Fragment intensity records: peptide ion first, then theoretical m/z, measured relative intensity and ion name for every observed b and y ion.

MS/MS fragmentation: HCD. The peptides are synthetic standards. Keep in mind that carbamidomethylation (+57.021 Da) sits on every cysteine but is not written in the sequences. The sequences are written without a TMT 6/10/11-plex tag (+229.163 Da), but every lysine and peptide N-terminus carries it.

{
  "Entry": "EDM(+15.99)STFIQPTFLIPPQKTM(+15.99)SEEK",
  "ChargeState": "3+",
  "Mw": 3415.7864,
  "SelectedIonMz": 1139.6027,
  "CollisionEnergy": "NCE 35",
  "mz_values": [359.213,376.276,474.240,505.318,621.275,634.361,708.307,721.393,776.426,809.355,824.953,881.495,956.423,969.476,1069.507,1197.566,1395.666,1551.845,1648.898,1655.819,1768.903],
  "intensity_values": [6.5,22.6,25.8,11.3,4.8,3.2,6.5,6.5,6.5,19.4,80.7,6.5,53.2,3.2,56.4,100.0,4.8,4.8,30.6,6.5,3.2],
  "annotation": ["b(1)","y(1)","b(2)","y(2)","b(3)","y(3)","b(4)","y(4)","y(9)(2+)","b(5)","y(10)(2+)","y(11)(2+)","b(6)","y(6)","b(7)","b(8)","b(10)","y(9)","y(10)","b(12)","b(13)"]
}

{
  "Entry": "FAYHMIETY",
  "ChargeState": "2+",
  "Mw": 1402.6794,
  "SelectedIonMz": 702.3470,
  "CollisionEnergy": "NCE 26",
  "mz_values": [182.081,283.129,374.703,377.239,412.171,440.223,448.276,496.765,525.255,561.286,611.339,611.810,656.296,748.398,793.355,879.438,992.523,1121.565],
  "intensity_values": [7.0,10.0,72.0,1.0,3.0,84.0,3.0,43.0,2.0,100.0,23.0,37.0,1.0,35.0,2.0,27.0,17.0,7.0],
  "annotation": ["y(1)","y(2)","b(4)(2+)","b(1)","y(3)","b(5)(2+)","b(2)","b(6)(2+)","y(4)","b(7)(2+)","b(3)","b(8)(2+)","y(5)","b(4)","y(6)","b(5)","b(6)","b(7)"]
}

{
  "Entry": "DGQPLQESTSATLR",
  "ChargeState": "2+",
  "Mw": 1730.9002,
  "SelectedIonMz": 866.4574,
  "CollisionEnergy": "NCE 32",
  "mz_values": [175.119,345.197,389.251,402.219,460.288,530.277,547.320,601.822,627.330,648.367,735.400,740.414,864.442,868.473,992.501,997.515,1084.547,1105.585,1185.595,1202.638,1272.627,1343.664,1387.718,1444.712,1557.796],
  "intensity_values": [91.0,41.0,5.0,18.0,6.0,100.0,8.0,4.0,7.0,6.0,28.0,18.0,11.0,17.0,17.0,22.0,5.0,6.0,10.0,88.0,4.0,8.0,36.0,7.0,21.0],
  "annotation": ["y(1)","b(1)","y(3)","b(2)","y(4)","b(3)","y(5)","y(11)(2+)","b(4)","y(6)","y(7)","b(5)","y(8)","b(6)","y(9)","b(7)","b(8)","y(10)","b(9)","y(11)","b(10)","b(11)","y(13)","b(12)","b(13)"]
}

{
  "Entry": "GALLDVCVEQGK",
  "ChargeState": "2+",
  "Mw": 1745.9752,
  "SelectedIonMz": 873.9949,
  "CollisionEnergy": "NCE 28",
  "mz_values": [287.192,358.229,376.276,433.297,471.313,561.356,584.397,690.398,699.424,789.467,798.492,949.497,958.523,1048.566,1057.591,1163.593,1186.634,1276.677,1314.693,1371.714,1389.761,1460.798],
  "intensity_values": [6.0,18.0,16.0,24.0,30.0,32.0,30.0,23.0,100.0,13.0,22.0,29.0,15.0,71.0,13.0,25.0,16.0,11.0,9.0,4.0,7.0,4.0],
  "annotation": ["b(1)","b(2)","y(1)","y(2)","b(3)","y(3)","b(4)","y(4)","b(5)","y(5)","b(6)","y(6)","b(7)","y(7)","b(8)","y(8)","b(9)","y(9)","b(10)","b(11)","y(10)","y(11)"]
}

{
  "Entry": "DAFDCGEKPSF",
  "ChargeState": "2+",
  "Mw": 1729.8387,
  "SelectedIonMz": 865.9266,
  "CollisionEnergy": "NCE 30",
  "mz_values": [253.118,345.197,350.171,416.234,563.303,678.330,691.345,707.429,739.871,783.387,836.472,838.360,893.493,895.382,1024.424,1053.524,1168.551,1315.619,1381.682,1386.656],
  "intensity_values": [3.0,44.0,11.0,27.0,25.0,100.0,98.0,28.0,7.0,18.0,3.0,9.0,11.0,6.0,23.0,54.0,16.0,7.0,4.0,9.0],
  "annotation": ["y(2)","b(1)","y(3)","b(2)","b(3)","b(4)","b(8)(2+)","y(4)","b(9)(2+)","b(10)(2+)","y(5)","b(5)","y(6)","b(6)","b(7)","y(7)","y(8)","y(9)","b(8)","y(10)"]
}

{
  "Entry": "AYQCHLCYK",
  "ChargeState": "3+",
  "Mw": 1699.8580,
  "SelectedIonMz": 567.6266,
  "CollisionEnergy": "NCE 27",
  "mz_values": [301.207,350.189,376.276,406.731,445.213,464.271,475.260,501.755,539.339,555.275,581.770,592.329,663.302,699.370,700.836,752.360,812.454,889.419],
  "intensity_values": [2.0,4.0,20.0,8.0,100.0,2.0,14.0,63.0,40.0,6.0,31.0,12.0,5.0,80.0,2.0,24.0,33.0,10.0],
  "annotation": ["b(1)","y(3)(2+)","y(1)","y(4)(2+)","b(5)(2+)","b(2)","y(5)(2+)","b(6)(2+)","y(2)","y(6)(2+)","b(7)(2+)","b(3)","b(8)(2+)","y(3)","y(8)(2+)","b(4)","y(4)","b(5)"]
}

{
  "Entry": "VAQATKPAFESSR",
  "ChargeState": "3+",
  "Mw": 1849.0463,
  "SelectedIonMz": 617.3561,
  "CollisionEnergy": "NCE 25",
  "mz_values": [175.119,262.151,329.239,349.183,397.196,400.276,478.226,528.334,529.342,575.825,577.869,599.371,613.387,625.294,626.348,661.867,686.921,696.331,700.419,725.896,751.443,761.415,793.384,794.959,838.475],
  "intensity_values": [20.0,2.0,22.0,34.0,2.0,7.0,2.0,6.0,100.0,7.0,1.0,5.0,6.0,1.0,5.0,6.0,8.0,1.0,2.0,8.0,36.0,28.0,18.0,7.0,15.0],
  "annotation": ["y(1)","y(2)","b(1)","y(3)","y(7)(2+)","b(2)","y(4)","b(3)","b(6)(2+)","y(8)(2+)","b(7)(2+)","b(4)","b(8)(2+)","y(5)","y(9)(2+)","y(10)(2+)","b(9)(2+)","y(6)","b(5)","y(11)(2+)","b(10)(2+)","y(12)(2+)","y(7)","b(11)(2+)","b(12)(2+)"]
}

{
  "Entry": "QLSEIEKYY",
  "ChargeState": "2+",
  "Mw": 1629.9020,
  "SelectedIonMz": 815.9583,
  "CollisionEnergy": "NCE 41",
  "mz_values": [358.229,471.313,558.345,643.890,687.387,702.402,725.421,800.472,831.445,929.514,944.529,1073.572,1160.604,1273.688],
  "intensity_values": [100.0,34.0,32.0,13.0,86.0,32.0,4.0,37.0,28.0,48.0,18.0,8.0,16.0,13.0],
  "annotation": ["b(1)","b(2)","b(3)","b(7)(2+)","b(4)","y(3)","b(8)(2+)","b(5)","y(4)","b(6)","y(5)","y(6)","y(7)","y(8)"]
}

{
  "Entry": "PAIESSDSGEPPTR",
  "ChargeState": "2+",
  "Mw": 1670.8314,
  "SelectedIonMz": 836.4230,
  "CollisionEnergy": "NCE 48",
  "mz_values": [175.119,276.167,327.223,373.219,398.260,470.272,511.344,640.387,656.336,727.419,743.368,814.451,929.478,945.427,1016.510,1032.459,1073.531],
  "intensity_values": [42.0,4.0,6.0,11.0,61.0,100.0,21.0,15.0,2.0,5.0,16.0,1.0,7.0,1.0,2.0,2.0,1.0],
  "annotation": ["y(1)","y(2)","b(1)","y(3)","b(2)","y(4)","b(3)","b(4)","y(6)","b(5)","y(7)","b(6)","b(7)","y(9)","b(8)","y(10)","b(9)"]
}